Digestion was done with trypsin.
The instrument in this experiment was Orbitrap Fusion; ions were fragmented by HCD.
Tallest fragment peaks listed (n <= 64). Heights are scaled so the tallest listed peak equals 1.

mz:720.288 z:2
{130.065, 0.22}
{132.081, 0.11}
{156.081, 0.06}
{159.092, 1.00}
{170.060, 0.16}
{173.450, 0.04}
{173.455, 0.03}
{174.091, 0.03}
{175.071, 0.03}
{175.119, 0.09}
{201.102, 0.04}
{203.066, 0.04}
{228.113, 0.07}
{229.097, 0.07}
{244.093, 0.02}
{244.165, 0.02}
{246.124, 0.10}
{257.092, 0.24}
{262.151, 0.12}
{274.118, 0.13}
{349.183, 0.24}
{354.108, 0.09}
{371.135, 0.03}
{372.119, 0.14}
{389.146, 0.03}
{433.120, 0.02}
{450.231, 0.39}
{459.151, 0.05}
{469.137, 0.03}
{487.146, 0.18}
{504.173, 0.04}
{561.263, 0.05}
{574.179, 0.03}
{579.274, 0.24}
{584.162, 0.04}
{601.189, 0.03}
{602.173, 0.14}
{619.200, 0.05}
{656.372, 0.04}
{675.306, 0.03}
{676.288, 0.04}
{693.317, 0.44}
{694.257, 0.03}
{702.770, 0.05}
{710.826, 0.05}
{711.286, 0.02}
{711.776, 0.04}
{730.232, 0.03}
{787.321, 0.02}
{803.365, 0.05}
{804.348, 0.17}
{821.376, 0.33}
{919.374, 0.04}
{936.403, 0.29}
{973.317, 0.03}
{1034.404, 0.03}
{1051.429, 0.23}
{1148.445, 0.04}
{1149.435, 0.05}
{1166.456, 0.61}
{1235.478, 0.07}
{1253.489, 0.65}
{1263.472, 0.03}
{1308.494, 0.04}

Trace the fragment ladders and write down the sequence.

The precursor sits at m/z 720.288 with charge 2+, so the neutral mass is 1438.561 Da.

We read the y series from the C-terminus, starting from water plus a proton (19.018):
y1 175.119: +156.101 = R
y2 262.151: +87.032 = S
y3 349.183: +87.032 = S
y4 450.231: +101.048 = T
y5 579.274: +129.043 = E
y6 693.317: +114.043 = N
y7 821.376: +128.059 = Q
y8 936.403: +115.027 = D
y9 1051.429: +115.026 = D
y10 1166.456: +115.027 = D
y11 1253.489: +87.033 = S
Mass difference, last y ion to MH+: 186.08 = W

Take a proton (1.007) as the start and read the b series from the N-terminus:
b2 274.118: +273.111 = possibly C(+57.02) + L/I, or S + W (order not shown)
b3 389.146: +115.028 = D
b4 504.173: +115.027 = D
b5 619.200: +115.027 = D

So the match is WSDDDQNETSSR, and its mass works out to 1438.560 Da.

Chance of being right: 99%
Interpreted peaks: 159.092 -> imm W, 175.071 -> internal SS, 175.119 -> y1, 203.066 -> internal SD, 244.093 -> internal DQ, 246.124 -> a2, 262.151 -> y2, 274.118 -> b2, 349.183 -> y3, 371.135 -> b3-H2O, 389.146 -> b3, 433.120 -> internal SDDD, 450.231 -> y4, 504.173 -> b4, 561.263 -> y5-H2O, 579.274 -> y5, 601.189 -> b5-H2O, 619.200 -> b5, 675.306 -> y6-H2O, 676.288 -> y6-NH3, 693.317 -> y6, 711.286 -> parent-H2O++, 711.776 -> parent-NH3++, 730.232 -> b6-NH3, 803.365 -> y7-H2O, 804.348 -> y7-NH3, 821.376 -> y7, 919.374 -> y8-NH3, 936.403 -> y8, 973.317 -> b8-NH3, 1034.404 -> y9-NH3, 1051.429 -> y9, 1148.445 -> y10-H2O, 1149.435 -> y10-NH3, 1166.456 -> y10, 1235.478 -> y11-H2O, 1253.489 -> y11